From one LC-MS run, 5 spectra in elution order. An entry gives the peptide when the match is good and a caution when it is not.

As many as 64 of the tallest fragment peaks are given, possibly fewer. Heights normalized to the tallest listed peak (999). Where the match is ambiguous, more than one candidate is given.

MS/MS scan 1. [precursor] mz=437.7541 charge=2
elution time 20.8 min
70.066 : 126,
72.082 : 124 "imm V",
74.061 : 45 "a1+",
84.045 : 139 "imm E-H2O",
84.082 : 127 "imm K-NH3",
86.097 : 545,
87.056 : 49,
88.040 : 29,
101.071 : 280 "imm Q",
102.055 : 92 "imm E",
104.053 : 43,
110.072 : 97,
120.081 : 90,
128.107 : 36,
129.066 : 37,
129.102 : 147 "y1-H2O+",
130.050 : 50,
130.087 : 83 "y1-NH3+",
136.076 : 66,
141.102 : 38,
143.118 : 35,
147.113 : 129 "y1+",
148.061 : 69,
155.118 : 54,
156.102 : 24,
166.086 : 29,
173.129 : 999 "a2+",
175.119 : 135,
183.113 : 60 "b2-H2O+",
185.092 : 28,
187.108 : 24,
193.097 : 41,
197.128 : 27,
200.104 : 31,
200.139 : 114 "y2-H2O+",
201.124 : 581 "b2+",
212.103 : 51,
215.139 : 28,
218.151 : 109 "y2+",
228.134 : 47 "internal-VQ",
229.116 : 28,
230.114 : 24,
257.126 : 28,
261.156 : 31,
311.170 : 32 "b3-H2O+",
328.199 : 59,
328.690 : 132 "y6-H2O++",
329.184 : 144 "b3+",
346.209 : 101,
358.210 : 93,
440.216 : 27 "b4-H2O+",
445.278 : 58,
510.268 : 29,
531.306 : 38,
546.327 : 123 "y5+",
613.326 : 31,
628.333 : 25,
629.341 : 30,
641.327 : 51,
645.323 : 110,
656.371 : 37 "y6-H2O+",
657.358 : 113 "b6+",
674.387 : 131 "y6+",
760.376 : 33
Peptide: TVQEKAAK (45%)

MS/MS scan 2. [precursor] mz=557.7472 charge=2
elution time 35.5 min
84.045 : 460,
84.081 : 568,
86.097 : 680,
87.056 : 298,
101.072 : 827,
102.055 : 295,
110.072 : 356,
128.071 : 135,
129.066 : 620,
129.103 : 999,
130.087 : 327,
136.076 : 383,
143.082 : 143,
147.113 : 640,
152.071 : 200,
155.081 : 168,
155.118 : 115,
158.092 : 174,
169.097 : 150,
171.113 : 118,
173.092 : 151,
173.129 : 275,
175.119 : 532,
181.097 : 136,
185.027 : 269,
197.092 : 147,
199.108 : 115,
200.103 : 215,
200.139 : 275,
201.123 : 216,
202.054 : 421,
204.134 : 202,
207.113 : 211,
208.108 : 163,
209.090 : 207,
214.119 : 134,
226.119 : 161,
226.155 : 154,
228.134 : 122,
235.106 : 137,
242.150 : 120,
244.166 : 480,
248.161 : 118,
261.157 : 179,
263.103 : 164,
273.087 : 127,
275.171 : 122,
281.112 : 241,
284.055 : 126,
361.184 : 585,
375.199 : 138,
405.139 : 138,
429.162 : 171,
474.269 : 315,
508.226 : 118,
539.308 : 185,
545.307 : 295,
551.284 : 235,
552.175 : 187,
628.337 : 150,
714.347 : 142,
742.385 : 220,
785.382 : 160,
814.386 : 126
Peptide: unassigned

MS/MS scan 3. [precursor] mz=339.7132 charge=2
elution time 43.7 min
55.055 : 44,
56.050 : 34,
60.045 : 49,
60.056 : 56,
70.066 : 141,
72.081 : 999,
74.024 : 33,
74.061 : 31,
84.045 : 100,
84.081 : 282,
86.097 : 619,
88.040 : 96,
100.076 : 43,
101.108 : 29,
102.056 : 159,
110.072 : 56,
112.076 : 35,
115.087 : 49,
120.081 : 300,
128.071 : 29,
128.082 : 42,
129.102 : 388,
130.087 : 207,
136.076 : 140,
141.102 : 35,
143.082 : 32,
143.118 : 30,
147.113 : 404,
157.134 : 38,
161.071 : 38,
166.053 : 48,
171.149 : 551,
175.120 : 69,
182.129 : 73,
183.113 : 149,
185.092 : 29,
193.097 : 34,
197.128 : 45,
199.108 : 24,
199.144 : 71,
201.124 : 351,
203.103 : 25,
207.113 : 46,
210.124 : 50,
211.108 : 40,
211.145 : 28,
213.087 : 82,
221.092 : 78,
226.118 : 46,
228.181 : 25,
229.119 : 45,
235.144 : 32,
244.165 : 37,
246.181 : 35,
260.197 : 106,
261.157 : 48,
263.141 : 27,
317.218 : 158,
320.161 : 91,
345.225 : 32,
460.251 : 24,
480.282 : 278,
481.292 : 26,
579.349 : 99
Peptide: unidentified

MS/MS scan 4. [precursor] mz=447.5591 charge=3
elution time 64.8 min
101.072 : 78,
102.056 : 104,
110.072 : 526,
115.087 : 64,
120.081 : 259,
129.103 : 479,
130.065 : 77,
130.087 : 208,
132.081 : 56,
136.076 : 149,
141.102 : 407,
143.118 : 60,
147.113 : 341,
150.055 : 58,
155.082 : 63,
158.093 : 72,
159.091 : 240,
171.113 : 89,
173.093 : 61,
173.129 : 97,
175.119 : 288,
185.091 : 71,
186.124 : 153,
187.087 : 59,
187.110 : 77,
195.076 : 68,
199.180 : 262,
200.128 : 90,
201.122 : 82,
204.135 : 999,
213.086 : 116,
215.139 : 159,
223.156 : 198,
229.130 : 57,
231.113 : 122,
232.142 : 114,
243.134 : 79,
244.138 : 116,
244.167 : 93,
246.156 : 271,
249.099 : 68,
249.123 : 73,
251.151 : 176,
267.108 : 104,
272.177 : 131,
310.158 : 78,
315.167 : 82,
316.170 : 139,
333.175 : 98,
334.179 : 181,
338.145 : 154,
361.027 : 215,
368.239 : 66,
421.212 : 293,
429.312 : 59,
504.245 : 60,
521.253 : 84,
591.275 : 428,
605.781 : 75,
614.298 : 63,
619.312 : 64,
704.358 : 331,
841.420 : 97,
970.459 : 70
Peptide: unidentified

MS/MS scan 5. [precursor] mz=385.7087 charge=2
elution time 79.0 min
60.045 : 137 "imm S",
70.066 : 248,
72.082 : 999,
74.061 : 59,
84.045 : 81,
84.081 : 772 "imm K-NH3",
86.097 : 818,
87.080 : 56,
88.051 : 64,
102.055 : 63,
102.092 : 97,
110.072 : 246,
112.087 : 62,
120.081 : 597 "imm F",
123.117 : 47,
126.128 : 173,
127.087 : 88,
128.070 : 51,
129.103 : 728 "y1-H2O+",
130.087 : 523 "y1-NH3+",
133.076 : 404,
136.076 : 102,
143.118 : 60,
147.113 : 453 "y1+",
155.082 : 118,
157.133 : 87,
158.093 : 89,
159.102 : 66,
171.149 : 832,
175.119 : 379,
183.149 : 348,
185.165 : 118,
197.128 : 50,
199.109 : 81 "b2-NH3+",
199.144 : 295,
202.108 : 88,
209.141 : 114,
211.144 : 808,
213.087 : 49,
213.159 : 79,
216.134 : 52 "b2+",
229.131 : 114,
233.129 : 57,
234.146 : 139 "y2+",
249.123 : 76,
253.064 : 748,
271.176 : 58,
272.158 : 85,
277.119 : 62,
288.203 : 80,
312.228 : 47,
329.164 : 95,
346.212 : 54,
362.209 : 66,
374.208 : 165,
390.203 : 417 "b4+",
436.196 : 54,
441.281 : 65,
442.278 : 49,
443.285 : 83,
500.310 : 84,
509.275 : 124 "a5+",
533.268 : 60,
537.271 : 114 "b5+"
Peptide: KSSSFSK (35%)

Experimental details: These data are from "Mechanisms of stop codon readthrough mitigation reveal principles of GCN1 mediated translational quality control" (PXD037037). The study's record names Caenorhabditis elegans and Homo sapiens. Proteolysis was carried out with trypsin. These are HCD spectra acquired on Q Exactive HF.